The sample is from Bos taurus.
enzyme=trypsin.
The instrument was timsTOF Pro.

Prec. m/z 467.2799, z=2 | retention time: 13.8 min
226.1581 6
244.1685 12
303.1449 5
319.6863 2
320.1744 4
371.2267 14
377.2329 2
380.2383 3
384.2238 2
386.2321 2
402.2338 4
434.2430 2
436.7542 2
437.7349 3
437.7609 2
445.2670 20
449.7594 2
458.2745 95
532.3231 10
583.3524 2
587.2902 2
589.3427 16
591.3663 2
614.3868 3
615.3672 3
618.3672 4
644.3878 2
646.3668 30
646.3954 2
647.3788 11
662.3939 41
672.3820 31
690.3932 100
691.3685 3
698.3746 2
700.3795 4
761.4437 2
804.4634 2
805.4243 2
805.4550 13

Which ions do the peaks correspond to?
244.1685 is y2, 402.2338 is y4, 614.3868 is y6, 320.1744 is b2, 532.3231 is b4, 589.3427 is b5, 690.3932 is b6, 384.2238 is y4-H2O, 377.2329 is y7-NH3^2, 303.1449 is b2-NH3, 672.3820 is b6-H2O, 662.3939 is a6, 458.2745 is precursor-H2O^2, 371.2267 is internal LVGT

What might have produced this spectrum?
{"YRLVGTPK": 0.95}

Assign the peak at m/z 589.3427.
It is b5 at m/z 589.3427: the first 5 residues (YRLVG), charge 1+.

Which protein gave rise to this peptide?
PRG3 protein (PRG3, A4IFV9), residues 105 to 112.